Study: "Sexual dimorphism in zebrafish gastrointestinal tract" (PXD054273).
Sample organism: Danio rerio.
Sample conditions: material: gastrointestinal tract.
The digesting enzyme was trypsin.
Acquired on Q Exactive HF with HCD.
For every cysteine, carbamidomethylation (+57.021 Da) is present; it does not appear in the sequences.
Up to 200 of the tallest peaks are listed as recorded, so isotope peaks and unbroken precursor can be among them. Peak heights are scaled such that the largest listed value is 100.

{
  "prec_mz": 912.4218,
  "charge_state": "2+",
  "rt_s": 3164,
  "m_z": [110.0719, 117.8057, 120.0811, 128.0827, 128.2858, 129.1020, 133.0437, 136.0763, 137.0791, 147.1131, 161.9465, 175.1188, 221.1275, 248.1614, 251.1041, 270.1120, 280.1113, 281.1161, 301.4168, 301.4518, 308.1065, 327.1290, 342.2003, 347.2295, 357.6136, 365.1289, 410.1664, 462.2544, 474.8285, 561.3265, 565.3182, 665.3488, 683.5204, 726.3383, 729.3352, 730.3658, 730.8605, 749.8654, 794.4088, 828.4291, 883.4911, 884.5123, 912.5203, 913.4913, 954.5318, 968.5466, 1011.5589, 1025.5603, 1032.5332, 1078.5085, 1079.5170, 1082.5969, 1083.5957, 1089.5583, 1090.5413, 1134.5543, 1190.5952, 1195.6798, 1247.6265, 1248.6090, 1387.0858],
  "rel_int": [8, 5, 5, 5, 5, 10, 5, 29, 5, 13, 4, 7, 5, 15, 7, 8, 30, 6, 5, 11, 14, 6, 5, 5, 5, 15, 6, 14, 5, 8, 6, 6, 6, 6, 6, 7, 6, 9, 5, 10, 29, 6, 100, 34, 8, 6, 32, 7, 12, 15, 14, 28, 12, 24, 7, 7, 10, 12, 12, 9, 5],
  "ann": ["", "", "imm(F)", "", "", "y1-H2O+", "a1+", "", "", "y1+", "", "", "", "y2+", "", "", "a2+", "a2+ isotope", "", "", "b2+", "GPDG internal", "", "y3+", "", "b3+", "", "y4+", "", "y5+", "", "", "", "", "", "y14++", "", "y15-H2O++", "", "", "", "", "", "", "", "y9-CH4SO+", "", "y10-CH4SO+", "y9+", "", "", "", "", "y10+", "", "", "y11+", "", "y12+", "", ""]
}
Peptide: CFGPDGTGPNM[Oxidation]LVDVTK [probable, 90%]; else CFGPDGTGP[Oxidation]NMLVDVTK [unlikely, 5%]
The doubt is over which residue is modified.
Modified residues: oxidation on M11; Elemental formula: C77H122N20O27S2; Calculated monoisotopic mass: 1822.8230 Da; Precursor error: +3.3 ppm; Share of listed intensity explained: 32%; Bonds covered: 11 of 16; Termini: one end was not made by the enzyme; Residues whose order the peaks leave open: C1-F2, P4-D5, P9-L12